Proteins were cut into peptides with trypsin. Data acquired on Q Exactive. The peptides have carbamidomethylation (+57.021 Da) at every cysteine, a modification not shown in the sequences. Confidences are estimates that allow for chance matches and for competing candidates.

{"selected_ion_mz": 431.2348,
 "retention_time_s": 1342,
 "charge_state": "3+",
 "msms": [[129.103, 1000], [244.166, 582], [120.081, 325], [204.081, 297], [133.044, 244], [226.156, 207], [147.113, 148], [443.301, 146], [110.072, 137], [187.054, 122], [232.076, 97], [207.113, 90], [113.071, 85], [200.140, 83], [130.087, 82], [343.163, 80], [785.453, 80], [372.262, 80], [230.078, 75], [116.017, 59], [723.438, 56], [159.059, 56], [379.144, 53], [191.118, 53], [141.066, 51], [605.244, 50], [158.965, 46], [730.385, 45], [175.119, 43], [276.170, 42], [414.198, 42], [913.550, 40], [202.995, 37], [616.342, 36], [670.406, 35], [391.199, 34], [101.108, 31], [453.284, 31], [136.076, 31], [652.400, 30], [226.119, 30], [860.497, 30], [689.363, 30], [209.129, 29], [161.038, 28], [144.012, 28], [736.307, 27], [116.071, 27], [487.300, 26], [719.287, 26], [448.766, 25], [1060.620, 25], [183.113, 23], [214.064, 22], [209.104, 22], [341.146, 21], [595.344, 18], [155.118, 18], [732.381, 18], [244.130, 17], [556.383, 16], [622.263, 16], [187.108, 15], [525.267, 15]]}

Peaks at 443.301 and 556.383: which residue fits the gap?
A residue mass of 113.084, that of leucine or isoleucine (L/I), matches the observed gap of 113.082.

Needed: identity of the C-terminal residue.
Lysine, K.

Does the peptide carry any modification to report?
The answer is no.

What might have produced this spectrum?
CAFKDNLAKPK (prob. 99%)

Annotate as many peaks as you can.
101.108 = immonium K, 120.081 = immonium F, 129.103 = y1-H2O, 130.087 = y1-NH3, 133.044 = a1, 147.113 = y1, 200.140 = int(AK), 204.081 = a2, 214.064 = b2-H2O, 226.156 = y2-H2O, 230.078 = int(DN), 232.076 = b2, 244.130 = int(KD), 244.166 = y2, 276.170 = int(FK), 343.163 = int(DNL), 372.262 = y3, 379.144 = b3, 391.199 = int(FKD), 414.198 = int(DNLA), 443.301 = y4, 448.766 = y8-NH3^2+, 556.383 = y5, 605.244 = b5-NH3, 622.263 = b5, 719.287 = b6-NH3, 736.307 = b6, 785.453 = y7, 913.550 = y8, 1060.620 = y9